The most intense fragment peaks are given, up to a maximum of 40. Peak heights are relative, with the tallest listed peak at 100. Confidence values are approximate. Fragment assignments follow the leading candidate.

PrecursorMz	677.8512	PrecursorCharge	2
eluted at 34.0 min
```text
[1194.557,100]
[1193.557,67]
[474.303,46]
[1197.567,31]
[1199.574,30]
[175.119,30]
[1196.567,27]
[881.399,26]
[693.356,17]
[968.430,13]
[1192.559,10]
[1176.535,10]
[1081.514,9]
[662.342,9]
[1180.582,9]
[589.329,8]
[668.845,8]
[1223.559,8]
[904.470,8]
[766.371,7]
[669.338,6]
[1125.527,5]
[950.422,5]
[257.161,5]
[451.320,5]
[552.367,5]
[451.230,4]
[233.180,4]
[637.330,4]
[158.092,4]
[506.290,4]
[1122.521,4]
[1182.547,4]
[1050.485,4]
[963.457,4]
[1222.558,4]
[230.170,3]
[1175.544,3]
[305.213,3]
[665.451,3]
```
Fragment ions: {"y4": 474.303, "y1": 175.119, "b5": 881.399, "b6": 968.430, "b7": 1081.514, "b8": 1180.582, "y5": 589.329, "parent-H2O²⁺": 668.845, "b4": 766.371, "parent-NH3²⁺": 669.338, "b6-H2O": 950.422, "y2-NH3": 257.161, "b3": 637.330, "y1-NH3": 158.092, "b2": 506.290, "y8": 963.457, "tag ion": 305.213}
Peptide call: [+304.2071]-SNMEDSIVR (secure)
Mods: a TMTpro tag on the N-terminus
Monoisotopic mass: 1353.6883 Da
Error: -0.3 ppm
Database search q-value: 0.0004
Protein's organism: Mus musculus
Observed mass: 1353.688 Da
Stretches of unproven order: none

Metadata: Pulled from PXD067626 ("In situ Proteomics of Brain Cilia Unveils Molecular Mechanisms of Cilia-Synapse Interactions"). Species of origin: Mus musculus. Sample details: extract: streptavidin-enriched biotinylated proteins; fraction: fraction 2. The protease here was trypsin. These are HCD spectra.